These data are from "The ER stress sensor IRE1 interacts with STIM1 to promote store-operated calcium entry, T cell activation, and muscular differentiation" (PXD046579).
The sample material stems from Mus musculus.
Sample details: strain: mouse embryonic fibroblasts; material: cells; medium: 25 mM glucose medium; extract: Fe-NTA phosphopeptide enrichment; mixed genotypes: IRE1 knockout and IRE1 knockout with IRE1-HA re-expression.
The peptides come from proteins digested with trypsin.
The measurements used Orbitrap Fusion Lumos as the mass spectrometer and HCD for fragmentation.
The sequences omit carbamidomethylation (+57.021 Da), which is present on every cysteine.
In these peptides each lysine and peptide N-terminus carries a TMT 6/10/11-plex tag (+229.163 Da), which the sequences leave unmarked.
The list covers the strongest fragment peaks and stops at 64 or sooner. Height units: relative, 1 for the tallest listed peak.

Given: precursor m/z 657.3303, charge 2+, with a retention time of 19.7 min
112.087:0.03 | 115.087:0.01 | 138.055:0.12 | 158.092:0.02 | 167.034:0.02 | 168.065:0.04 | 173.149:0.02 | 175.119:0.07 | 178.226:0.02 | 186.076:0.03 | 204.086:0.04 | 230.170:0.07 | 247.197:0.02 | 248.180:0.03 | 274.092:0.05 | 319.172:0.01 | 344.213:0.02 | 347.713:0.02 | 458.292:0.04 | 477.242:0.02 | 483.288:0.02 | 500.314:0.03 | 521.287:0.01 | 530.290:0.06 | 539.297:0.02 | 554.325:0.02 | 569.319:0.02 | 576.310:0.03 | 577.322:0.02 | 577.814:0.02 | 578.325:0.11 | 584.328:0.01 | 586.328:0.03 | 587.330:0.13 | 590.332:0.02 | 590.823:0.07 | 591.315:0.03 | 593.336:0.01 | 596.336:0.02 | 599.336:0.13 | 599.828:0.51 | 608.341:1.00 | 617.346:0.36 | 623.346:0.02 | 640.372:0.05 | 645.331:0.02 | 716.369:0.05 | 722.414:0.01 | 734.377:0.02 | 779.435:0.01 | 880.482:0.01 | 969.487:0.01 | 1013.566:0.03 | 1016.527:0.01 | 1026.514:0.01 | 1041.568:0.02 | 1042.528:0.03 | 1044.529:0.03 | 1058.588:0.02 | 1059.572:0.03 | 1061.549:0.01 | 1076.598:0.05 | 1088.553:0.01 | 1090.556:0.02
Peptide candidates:
1. NRAS[+79.9663]VGTGSR | 99%
Elemental formula: C46[13C]4H90N18[15N]O20P
Monoisotopic mass: 1312.6452 Da
Precursor error: +0.7 ppm
Precursor neutral mass: 1312.646 Da
Residues the ladder does not order: A3-S4, G6-T7, G8-S9
What each peak is: [(175.119, "y1"), (319.172, "y3"), (477.242, "y5"), (576.310, "y6"), (344.213, "b1"), (500.314, "b2"), (158.092, "y1-NH3"), (645.331, "y7-H3PO4"), (716.369, "y8-H3PO4"), (483.288, "b2-NH3"), (554.325, "b3-NH3"), (640.372, "b4-H3PO4"), (1041.568, "b9-H3PO4"), (521.287, "b9-H3PO4²⁺"), (608.341, "p-H3PO4²⁺"), (112.087, "R-NH3 immonium"), (230.170, "tag ion")]